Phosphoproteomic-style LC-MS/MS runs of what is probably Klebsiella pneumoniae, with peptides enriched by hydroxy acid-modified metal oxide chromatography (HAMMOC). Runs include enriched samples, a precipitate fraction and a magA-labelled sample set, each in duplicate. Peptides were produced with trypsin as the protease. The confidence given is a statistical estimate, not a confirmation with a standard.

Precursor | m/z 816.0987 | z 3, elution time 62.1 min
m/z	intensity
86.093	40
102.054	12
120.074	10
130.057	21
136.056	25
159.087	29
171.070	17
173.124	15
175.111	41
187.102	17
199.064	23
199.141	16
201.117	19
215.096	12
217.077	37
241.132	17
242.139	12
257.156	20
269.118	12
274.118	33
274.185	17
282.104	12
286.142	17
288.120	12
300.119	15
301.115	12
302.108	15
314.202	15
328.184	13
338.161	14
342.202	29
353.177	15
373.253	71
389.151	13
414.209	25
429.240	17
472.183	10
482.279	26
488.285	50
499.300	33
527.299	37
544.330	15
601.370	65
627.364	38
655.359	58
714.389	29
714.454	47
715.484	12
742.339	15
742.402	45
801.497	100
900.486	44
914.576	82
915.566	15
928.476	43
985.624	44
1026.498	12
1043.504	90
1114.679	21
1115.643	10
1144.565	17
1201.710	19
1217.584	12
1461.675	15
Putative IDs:
1. REQLQSWDTTSEALSLLDVVR	0.99
Mods: none
Molecular formula: C105H172N30O37
Calculated mass: 2445.2500 Da
Bonds covered: 18 of 20
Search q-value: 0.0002
Neutral mass: 2445.274 Da
Identified fragments: 274.185 y2, 373.253 y3, 488.285 y4, 601.370 y5, 714.454 y6, 801.497 y7, 914.576 y8, 985.624 y9, 1114.679 y10, 1201.710 y11, 286.142 b2, 414.209 b3, 527.299 b4, 655.359 b5, 328.184 b5^2, 742.402 b6, 928.476 b7, 1043.504 b8, 1144.565 b9, 1461.675 b12, 257.156 y2-17, 269.118 b2-17, 1026.498 b8-17, 499.300 a4, 627.364 a5, 714.389 a6, 900.486 a7, 274.118 internal-SW, 288.120 internal-SEA, 342.202 internal-LLD, 389.151 internal-SWD, 429.240 internal-SLLD, 86.093 imm. L/I, 102.054 imm. E, 915.566 y8 iso1